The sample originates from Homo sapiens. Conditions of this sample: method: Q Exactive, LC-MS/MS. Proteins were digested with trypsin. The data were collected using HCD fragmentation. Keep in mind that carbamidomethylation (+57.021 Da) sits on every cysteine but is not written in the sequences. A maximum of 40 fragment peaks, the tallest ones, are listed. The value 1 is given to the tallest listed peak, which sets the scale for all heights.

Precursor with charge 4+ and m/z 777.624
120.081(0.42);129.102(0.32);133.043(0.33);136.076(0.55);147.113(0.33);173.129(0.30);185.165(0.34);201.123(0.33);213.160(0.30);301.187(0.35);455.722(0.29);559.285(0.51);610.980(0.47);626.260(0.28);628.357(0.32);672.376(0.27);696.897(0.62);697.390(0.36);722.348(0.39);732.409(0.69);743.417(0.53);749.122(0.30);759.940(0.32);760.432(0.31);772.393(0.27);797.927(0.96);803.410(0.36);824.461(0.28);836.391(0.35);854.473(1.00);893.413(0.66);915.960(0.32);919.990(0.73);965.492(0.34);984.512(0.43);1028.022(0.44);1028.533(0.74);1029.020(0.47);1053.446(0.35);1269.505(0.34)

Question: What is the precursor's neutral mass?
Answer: 3106.467 Da [(m/z − 1.00728) × 4].

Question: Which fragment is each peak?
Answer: 129.102 = y1-H2O, 133.043 = C(cam) immonium, 136.076 = Y immonium, 147.113 = y1, 173.129 = internal TV-CO, 201.123 = internal TV, 301.187 = y3, 559.285 = b5, 626.260 = b12-H2O++, 628.357 = y12++, 672.376 = y6, 722.348 = b6, 732.409 = y14++, 743.417 = y7, 797.927 = y15++, 836.391 = b8, 854.473 = y16++, 893.413 = b9, 919.990 = y17++, 984.512 = y18++, 1028.022 = y19++, 1053.446 = b10

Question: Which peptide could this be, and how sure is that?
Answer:
#1 DSRTVYGGGCSEMLMAHAVTQLANRTPGK: almost certain

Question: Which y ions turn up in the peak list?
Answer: y1, y3, y6, y7, y12, y14, y15, y16, y17, y18 and y19.

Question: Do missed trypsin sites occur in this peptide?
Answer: The chain stayed uncut after R3 and R25, which makes 2.